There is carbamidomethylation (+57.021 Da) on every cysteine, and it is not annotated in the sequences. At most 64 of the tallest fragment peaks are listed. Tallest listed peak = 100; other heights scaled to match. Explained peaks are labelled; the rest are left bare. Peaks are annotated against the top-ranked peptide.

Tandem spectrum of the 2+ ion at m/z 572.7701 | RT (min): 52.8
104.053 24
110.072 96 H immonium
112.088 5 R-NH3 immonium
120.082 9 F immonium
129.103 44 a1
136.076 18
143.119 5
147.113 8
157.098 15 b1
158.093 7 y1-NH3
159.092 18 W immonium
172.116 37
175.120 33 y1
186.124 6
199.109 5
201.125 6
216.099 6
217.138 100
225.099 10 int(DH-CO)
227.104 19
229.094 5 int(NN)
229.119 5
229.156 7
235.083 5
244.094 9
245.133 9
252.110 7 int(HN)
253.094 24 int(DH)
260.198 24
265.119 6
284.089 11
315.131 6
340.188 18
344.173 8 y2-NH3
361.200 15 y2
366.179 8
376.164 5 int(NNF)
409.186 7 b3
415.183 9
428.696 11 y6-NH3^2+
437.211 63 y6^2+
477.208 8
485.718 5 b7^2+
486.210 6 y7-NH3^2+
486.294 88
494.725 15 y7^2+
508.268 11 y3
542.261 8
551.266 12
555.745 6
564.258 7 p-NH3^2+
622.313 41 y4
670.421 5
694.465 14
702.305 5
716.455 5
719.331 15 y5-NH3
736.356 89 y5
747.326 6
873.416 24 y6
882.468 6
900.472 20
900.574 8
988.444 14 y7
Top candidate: [Carbamyl]-LDHNNFWR [near certain, 99%]
Elemental formula: C51H69N17O14
Calculated monoisotopic mass: 1143.5210 Da
Intensity explained: 53%
Organism: Homo sapiens
Measured neutral mass: 1143.526 Da
Order not fixed by the main ion series: none

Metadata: Sample species: Homo sapiens. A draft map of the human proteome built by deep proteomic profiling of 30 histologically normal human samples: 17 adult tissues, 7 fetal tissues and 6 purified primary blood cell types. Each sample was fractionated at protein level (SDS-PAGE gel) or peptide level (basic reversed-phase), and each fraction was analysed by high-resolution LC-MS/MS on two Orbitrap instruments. MS/MS fragmentation: HCD.